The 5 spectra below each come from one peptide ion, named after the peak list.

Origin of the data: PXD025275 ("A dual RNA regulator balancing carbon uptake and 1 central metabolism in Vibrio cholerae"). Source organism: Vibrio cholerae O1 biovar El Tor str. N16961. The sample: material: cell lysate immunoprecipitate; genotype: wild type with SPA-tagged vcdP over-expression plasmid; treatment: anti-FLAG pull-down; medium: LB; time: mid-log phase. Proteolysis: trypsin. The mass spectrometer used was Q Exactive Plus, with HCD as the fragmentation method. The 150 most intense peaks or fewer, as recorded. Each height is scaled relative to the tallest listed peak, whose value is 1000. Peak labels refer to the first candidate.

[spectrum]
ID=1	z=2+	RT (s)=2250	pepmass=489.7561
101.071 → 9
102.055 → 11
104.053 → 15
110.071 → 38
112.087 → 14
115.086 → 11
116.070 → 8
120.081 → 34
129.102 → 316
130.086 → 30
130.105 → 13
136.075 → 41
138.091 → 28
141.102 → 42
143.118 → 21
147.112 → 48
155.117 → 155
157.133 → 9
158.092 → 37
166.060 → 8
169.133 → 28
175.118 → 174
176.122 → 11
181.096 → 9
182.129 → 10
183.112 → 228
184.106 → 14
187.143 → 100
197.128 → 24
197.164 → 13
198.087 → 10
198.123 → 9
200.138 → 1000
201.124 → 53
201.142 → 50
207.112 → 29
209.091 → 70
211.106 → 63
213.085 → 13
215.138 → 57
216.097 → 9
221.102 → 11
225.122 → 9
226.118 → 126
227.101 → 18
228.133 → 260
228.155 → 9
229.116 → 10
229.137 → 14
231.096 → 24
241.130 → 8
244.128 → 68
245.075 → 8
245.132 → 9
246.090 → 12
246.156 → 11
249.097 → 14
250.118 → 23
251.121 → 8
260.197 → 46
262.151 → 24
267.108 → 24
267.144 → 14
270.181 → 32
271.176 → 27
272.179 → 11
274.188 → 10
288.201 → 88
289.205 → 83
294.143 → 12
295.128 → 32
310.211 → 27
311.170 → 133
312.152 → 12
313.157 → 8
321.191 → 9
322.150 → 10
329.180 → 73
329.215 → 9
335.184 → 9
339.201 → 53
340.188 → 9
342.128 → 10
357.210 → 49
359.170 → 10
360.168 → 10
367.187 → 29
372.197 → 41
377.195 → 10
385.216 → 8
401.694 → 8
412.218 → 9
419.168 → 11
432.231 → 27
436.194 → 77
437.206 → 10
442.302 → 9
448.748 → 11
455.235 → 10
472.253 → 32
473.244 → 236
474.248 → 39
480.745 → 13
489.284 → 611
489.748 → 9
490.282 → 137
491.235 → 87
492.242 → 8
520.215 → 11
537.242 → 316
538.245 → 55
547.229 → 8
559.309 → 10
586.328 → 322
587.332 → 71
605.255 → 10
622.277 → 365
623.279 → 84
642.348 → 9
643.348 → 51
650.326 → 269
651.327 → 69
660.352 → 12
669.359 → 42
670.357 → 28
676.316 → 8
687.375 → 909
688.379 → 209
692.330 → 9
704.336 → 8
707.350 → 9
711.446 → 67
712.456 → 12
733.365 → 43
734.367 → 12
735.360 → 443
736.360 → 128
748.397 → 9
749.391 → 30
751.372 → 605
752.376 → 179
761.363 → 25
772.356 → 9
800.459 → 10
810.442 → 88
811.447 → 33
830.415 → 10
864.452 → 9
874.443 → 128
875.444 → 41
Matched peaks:
a2 200.14
y6-CH4SO 687.38
y6 751.37
y5-CH4SO 586.33
y4 537.24
y5 650.33
b2 228.13
y4-CH4SO 473.24
y6-CH4SO isotope 688.38
y6 isotope 752.38
y1 175.12
b3-H2O 311.17
y3 436.19
b3 329.18
y5-CH4SO isotope 587.33
y5 isotope 651.33
b2-NH3 211.11
y4 isotope 538.25
a2 isotope 201.14
y6-H2O 733.37
y3-CH4SO 372.20
y4-CH4SO isotope 474.25
y1-NH3 158.09
y6-H2O^2+ 367.19
immonium M 104.05
immonium R-NH3 112.09
b2 isotope 229.14
precursor-H2O^2+ 480.75
b3-NH3 312.15
y6-H2O isotope 734.37
y1 isotope 176.12
y3-NH3 419.17
y4-NH3 520.22
y7-CH4SO 800.46
y2 322.15
y7 864.45
Likeliest peptide: NLTLTNM[Oxidation]R
P(correct): 99%
Runners-up: none in contention
Protein: Protein QmcA (VC_0976, Q9KTC6)
Position in protein: 114-121
Organism: Vibrio cholerae
Order not fixed by the main ion series: none

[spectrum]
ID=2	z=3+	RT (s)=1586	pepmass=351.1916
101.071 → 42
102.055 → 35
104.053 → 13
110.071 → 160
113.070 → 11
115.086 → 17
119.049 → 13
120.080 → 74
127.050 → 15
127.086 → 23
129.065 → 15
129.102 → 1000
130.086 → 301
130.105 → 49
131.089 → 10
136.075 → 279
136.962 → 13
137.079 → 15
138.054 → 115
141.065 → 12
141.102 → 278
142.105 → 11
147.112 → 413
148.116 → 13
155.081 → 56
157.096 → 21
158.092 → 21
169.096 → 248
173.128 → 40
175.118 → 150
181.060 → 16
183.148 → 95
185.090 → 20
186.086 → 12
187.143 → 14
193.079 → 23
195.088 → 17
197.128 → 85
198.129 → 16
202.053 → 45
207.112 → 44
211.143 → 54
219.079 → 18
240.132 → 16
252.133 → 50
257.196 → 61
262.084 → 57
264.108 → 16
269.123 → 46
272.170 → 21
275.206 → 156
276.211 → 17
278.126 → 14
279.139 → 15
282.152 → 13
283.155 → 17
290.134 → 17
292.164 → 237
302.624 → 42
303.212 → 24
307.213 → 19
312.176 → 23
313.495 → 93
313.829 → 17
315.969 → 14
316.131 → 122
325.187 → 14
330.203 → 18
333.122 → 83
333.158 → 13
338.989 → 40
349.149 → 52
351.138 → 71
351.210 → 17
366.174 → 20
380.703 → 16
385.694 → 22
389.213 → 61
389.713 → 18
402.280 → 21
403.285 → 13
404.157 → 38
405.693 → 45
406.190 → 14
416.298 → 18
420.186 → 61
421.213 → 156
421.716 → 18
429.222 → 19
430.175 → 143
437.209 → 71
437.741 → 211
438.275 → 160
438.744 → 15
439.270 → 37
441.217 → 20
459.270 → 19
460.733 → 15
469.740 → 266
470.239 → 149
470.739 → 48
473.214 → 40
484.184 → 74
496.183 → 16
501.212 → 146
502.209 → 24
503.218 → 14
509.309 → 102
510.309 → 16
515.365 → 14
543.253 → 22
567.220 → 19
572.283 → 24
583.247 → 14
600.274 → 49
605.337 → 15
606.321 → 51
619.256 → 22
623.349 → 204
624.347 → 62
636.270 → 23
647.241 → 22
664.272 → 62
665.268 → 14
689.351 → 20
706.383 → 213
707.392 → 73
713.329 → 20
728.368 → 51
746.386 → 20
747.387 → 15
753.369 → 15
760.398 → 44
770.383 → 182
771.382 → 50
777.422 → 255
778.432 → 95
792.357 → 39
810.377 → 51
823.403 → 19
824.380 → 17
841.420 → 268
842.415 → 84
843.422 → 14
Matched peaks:
y1-H2O 129.10
y1 147.11
y1-NH3 130.09
immonium Y 136.08
y7 841.42
y8^2+ 469.74
y7-CH4SO 777.42
y6-CH4SO 706.38
y8-CH4SO^2+ 437.74
y5 623.35
y6 770.38
y7^2+ 421.21
y2 275.21
y8^2+ isotope 470.24
PAM[Oxidation]NA internal 501.21
PAM[Oxidation]N internal 430.18
PAM[Oxidation] internal 316.13
y4 509.31
a2 183.15
y7-CH4SO isotope 778.43
y8^3+ 313.50
AM[Oxidation]N internal 333.12
y6-CH4SO isotope 707.39
PAM[Oxidation]NAY internal 664.27
y5 isotope 624.35
y2-H2O 257.20
y7-CH4SO^2+ 389.21
b2 211.14
NAY internal 349.15
y5-NH3 606.32
y6 isotope 771.38
y1-H2O isotope 130.11
y8^2+ 2nd isotope 470.74
AM[Oxidation]NA internal 404.16
y5^2+ 312.18
b5 543.25
y6^2+ 385.69
y7-CH4SO^2+ isotope 389.71
y7^2+ isotope 421.72
y2 isotope 276.21
y8^3+ isotope 313.83
M[Oxidation]NAY internal 496.18
y4 isotope 510.31
immonium Y isotope 137.08
immonium M 104.05
y1 isotope 148.12
y1-NH3 isotope 131.09
Likeliest peptide: LPAM[Oxidation]NAYKK
P(correct): 99%
Runners-up: none in contention
Protein: Cytochrome b (VC_0574, Q9KUE7)
Position in protein: 12-20
Organism: Vibrio cholerae
Order not fixed by the main ion series: A6-Y7

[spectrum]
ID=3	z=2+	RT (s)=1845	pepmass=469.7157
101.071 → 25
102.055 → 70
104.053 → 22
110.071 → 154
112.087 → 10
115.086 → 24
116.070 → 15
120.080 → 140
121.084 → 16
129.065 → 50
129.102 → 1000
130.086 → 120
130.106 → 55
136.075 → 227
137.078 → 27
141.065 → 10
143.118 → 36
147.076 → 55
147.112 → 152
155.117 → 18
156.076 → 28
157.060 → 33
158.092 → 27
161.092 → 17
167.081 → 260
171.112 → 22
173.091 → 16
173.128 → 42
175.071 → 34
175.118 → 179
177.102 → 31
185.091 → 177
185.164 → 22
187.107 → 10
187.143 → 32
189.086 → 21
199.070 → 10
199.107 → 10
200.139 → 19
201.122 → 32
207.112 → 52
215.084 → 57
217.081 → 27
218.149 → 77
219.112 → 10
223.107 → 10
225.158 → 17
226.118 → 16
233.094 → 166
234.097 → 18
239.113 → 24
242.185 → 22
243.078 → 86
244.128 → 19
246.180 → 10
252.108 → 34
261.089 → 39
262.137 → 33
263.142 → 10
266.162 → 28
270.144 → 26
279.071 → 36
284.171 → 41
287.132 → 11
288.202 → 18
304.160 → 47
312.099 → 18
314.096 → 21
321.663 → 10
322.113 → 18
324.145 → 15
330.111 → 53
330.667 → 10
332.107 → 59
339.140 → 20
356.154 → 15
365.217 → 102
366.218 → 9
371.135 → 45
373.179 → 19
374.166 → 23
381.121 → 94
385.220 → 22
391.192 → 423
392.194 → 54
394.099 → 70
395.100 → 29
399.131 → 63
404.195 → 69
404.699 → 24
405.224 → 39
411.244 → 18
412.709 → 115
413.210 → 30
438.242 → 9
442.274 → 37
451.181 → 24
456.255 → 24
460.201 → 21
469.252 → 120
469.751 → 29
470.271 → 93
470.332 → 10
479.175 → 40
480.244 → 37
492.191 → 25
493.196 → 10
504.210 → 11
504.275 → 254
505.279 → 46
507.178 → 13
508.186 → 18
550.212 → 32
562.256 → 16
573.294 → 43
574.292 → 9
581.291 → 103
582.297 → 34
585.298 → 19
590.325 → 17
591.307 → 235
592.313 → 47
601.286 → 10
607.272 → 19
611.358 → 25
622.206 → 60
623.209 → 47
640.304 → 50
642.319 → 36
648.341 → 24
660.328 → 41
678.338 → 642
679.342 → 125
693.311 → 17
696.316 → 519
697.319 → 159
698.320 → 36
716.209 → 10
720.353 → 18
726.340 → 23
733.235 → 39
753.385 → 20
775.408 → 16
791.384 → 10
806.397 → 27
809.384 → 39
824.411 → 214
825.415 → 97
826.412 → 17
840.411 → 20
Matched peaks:
y6 678.34
y3 391.19
y4 504.28
y5 591.31
y1 175.12
a2 233.09
y6 isotope 679.34
b2-H2O 243.08
a1 102.06
y3 isotope 392.19
b3-H2O 330.11
y5 isotope 592.31
y2 304.16
y4 isotope 505.28
y5-H2O 573.29
y6-H2O 660.33
y7 809.38
b2 261.09
y1-NH3 158.09
y3-NH3 374.17
immonium M 104.05
y3-H2O 373.18
y4-NH3^2+ 244.13
a2 isotope 234.10
y2-NH3 287.13
immonium R-NH3 112.09
y6-H2O^2+ 330.67
Likeliest peptide: EMSSLSER
P(correct): 99%
Runners-up: none in contention
Protein: diguanylate cyclase (VC_0900, Q9KTK2)
Position in protein: 314-321
Organism: Vibrio cholerae
Order not fixed by the main ion series: none

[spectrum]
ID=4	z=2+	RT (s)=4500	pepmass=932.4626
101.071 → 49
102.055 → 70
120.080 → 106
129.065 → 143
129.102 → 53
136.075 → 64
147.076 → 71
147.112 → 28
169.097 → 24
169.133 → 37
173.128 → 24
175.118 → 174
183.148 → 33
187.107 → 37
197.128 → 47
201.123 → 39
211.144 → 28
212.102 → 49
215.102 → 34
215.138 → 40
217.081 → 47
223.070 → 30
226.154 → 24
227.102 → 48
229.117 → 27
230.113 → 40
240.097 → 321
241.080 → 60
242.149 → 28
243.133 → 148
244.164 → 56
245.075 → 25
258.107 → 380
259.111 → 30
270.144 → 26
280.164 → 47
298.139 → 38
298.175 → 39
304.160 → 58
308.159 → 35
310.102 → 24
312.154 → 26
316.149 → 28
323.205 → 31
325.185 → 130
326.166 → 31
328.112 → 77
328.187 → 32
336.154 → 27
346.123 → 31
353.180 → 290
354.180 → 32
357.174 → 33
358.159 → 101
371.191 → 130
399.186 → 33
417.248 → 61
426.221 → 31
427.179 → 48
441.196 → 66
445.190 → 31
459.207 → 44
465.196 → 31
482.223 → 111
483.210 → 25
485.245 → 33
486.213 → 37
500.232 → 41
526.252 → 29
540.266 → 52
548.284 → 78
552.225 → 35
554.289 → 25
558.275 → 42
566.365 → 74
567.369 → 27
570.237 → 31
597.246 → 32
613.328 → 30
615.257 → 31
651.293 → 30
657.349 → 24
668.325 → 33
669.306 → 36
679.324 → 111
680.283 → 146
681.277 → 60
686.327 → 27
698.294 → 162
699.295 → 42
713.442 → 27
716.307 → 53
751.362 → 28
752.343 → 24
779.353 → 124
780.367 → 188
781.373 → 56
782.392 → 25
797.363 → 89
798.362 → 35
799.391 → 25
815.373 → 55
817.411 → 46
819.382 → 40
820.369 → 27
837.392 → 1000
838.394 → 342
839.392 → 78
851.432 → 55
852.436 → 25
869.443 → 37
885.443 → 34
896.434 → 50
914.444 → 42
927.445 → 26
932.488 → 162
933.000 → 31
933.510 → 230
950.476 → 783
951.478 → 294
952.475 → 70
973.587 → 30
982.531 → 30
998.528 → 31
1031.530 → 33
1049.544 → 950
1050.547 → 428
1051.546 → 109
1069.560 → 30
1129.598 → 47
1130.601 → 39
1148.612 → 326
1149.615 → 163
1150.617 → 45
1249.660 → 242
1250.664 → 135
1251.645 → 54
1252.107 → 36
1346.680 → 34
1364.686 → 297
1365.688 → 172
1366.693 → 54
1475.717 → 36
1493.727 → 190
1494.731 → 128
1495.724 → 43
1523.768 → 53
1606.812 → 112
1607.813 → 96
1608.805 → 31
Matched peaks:
y7 837.39
y9 1049.54
y8 950.48
y9 isotope 1050.55
b2 258.11
y7 isotope 838.39
y10 1148.61
b2-H2O 240.10
y12 1364.69
y8 isotope 951.48
b3-H2O 353.18
y11 1249.66
y13 1493.73
y6 780.37
y1 175.12
y12 isotope 1365.69
y10 isotope 1149.62
b6-H2O 698.29
LE internal 243.13
y11 isotope 1250.66
b3 371.19
y13 isotope 1494.73
y14 1606.81
y5 679.32
b4-H2O 482.22
y9 2nd isotope 1051.55
LED internal 358.16
y14 isotope 1607.81
b7-H2O 797.36
y7 2nd isotope 839.39
y4 548.28
EDT-H2O internal 328.11
y8 2nd isotope 952.48
a1 102.06
y3 417.25
b2-NH3 241.08
y2 304.16
y6 isotope 781.37
b7 815.37
y12 2nd isotope 1366.69
b6 716.31
b8-H2O 896.43
immonium Q 101.07
DT internal 217.08
y10 2nd isotope 1150.62
LEDT internal 459.21
y13 2nd isotope 1495.72
b8 914.44
b6-H2O isotope 699.30
b4 500.23
LE-CO internal 215.14
a2 230.11
y7-H2O 819.38
TV internal 201.12
DTV-H2O internal 298.14
y13-H2O 1475.72
b7-H2O isotope 798.36
y12-H2O 1346.68
y9-H2O 1031.53
b5-H2O 597.25
EDT internal 346.12
y14 2nd isotope 1608.81
b5 615.26
EDTV internal 445.19
b2 isotope 259.11
DTV internal 316.15
QL internal 242.15
y7-NH3 820.37
ED internal 245.08
b4-NH3 483.21
TV-CO internal 173.13
Likeliest peptide: EQLEDTVVLGTMMLER
P(correct): 99%
Runners-up: none in contention
Protein: Phosphate acetyltransferase (pta, Q9KT08)
Position in protein: 487-502
Organism: Vibrio cholerae
Order not fixed by the main ion series: E1-Q2

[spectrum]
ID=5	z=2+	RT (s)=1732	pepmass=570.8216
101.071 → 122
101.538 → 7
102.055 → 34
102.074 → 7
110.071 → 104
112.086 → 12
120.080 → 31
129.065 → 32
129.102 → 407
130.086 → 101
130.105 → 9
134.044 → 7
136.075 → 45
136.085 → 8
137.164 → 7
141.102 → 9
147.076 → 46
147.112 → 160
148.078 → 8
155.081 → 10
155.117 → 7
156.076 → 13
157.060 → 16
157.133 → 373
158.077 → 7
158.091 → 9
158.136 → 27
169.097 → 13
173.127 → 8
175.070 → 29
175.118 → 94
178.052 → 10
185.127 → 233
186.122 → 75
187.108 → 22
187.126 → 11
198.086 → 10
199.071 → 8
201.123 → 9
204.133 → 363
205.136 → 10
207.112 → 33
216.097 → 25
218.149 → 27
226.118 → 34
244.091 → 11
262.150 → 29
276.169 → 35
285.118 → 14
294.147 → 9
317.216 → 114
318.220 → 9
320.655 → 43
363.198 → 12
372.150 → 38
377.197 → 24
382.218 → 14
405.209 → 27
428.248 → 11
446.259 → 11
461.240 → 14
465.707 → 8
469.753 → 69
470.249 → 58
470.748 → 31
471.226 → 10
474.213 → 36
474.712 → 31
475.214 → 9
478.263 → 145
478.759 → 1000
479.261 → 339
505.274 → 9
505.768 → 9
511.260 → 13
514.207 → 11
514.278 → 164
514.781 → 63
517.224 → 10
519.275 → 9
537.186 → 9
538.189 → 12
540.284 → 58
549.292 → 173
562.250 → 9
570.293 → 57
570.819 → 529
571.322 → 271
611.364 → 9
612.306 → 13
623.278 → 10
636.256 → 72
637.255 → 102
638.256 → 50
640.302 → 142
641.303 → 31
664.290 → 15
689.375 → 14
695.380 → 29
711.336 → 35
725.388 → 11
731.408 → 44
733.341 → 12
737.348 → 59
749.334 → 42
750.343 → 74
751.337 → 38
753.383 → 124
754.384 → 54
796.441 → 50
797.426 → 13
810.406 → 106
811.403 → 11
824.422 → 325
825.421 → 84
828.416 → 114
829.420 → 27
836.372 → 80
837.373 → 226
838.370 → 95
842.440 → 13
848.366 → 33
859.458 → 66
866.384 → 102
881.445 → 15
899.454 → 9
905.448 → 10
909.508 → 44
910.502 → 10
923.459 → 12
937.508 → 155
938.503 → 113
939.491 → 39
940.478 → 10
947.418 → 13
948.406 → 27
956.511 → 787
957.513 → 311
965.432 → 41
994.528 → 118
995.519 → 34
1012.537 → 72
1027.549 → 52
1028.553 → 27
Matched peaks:
y8^2+ 478.76
y8 956.51
precursor^2+ 570.82
y1-H2O 129.10
a2 157.13
y2 204.13
y8^2+ isotope 479.26
b7 824.42
y8 isotope 957.51
precursor^2+ isotope 571.32
b2 185.13
y9^2+ 514.28
y1 147.11
b8 937.51
PQREE internal 640.30
PQREEI internal 753.38
immonium Q 101.07
b9 994.53
y3 317.22
b8 isotope 938.50
y1-NH3 130.09
b7 isotope 825.42
y2-H2O 186.12
y8-H2O^2+ 469.75
y7 859.46
y9^2+ isotope 514.78
y8-NH3^2+ 470.25
PQREEI internal isotope 754.38
y9 1027.55
a8 909.51
y6 731.41
y8-NH3 939.49
PQ internal 226.12
immonium E 102.06
y8-NH3^2+ isotope 470.75
PQREE internal isotope 641.30
b6 695.38
a2 isotope 158.14
y9 isotope 1028.55
y2-NH3 187.11
PQR internal 382.22
y7-NH3 842.44
AP internal 169.10
PQRE internal 511.26
immonium R-NH3 112.09
y4 446.26
y4-H2O 428.25
y2-H2O isotope 187.13
y2 isotope 205.14
AP-CO internal 141.10
y3 isotope 318.22
y9-H2O^2+ 505.27
y9-NH3^2+ 505.77
y1-H2O isotope 130.11
immonium Q isotope 102.07
Likeliest peptide: LAPQREEIGK
P(correct): 99%
Runners-up: none in contention
Protein: Ribosome biogenesis GTPase A (VC_A0528, Q9KM60)
Position in protein: 107-116
Organism: Vibrio cholerae
Order not fixed by the main ion series: R5-E6